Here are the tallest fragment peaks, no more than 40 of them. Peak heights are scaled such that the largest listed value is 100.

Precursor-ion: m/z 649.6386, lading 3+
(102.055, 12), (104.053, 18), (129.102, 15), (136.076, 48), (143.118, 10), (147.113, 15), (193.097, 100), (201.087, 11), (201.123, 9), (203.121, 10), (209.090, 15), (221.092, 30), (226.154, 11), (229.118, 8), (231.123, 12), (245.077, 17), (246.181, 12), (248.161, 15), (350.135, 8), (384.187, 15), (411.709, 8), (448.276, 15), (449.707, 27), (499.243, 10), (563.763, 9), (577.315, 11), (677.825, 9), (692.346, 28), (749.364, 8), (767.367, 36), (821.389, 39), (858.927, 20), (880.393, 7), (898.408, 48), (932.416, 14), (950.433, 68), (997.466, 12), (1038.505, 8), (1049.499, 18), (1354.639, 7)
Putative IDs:
* KHSEVGEMVEEDESLTK - 0.99
Formula: C80H131N21O33S | Calculated mass: 1945.8939 Da | Mass error: +0.0 ppm | Intensity explained: 58% | Order not fixed by the main ion series: K1-E7, S14-L15
Peak annotations: 950.433 y8 | 898.408 b8 | 821.389 y7 | 767.367 b7 | 692.346 y6 | 449.707 b8++ | 104.053 imm(M) | 1049.499 y9 | 245.077 int. ED | 129.102 y1-H2O | 147.113 y1 | 448.276 y4 | 384.187 b7++ | 248.161 y2 | 932.416 y8-H2O | 102.055 imm(E) | 577.315 y5 | 499.243 b9++ | 201.123 int. SL | 563.763 b10++ | 229.118 int. EV | 749.364 b7-H2O | 880.393 b8-H2O

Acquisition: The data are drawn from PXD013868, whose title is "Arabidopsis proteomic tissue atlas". The sample was obtained from Arabidopsis thaliana. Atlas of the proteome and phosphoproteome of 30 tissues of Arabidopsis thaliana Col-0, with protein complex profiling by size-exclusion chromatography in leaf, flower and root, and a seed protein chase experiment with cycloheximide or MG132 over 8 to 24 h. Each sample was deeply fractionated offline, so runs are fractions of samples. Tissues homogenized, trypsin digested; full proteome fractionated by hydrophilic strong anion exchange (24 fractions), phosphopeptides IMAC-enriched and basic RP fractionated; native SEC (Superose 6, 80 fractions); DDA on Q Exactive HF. Experimental condition: strain: Columbia-0; genotype: wild type. Digest: trypsin. Spectra were recorded on Q Exactive HF using HCD fragmentation.